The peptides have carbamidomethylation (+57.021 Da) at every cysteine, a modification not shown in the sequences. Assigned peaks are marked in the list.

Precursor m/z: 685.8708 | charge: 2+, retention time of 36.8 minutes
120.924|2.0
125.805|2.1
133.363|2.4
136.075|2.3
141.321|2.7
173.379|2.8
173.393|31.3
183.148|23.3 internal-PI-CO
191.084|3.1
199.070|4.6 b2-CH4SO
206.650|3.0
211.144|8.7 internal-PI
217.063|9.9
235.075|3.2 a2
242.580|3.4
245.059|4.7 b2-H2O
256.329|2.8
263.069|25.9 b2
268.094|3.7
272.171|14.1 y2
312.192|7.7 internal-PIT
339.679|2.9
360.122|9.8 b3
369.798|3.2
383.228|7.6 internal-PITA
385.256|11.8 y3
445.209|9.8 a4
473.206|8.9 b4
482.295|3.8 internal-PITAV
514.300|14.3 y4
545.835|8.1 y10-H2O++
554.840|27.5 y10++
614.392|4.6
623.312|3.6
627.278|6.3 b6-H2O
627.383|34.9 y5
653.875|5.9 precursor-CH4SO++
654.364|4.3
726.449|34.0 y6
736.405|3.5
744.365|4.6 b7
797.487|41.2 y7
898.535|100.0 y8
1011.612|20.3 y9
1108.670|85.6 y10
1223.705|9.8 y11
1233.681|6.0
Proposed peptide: M[Oxidation]DPITAVIEIPR
Match probability: 0.99
PTMs: oxidation on M1
Precursor error: -0.4 ppm
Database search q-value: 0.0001
Species: Ferrimicrobium acidiphilum
Order taken from the database: P11-R12

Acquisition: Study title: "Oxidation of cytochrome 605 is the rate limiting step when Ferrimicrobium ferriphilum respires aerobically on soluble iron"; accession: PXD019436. Species of origin: Ferrimicrobium acidiphilum DSM 19497. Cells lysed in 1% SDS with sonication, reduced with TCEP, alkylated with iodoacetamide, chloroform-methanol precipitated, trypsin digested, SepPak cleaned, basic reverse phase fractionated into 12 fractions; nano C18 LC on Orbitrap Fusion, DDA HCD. The sample: run type: fraction series; strain: DSM 19497; material: cells; fraction: basic reverse phase fraction 11. The digest was prepared with trypsin. The spectra come from Orbitrap Fusion, and fragmentation was by HCD.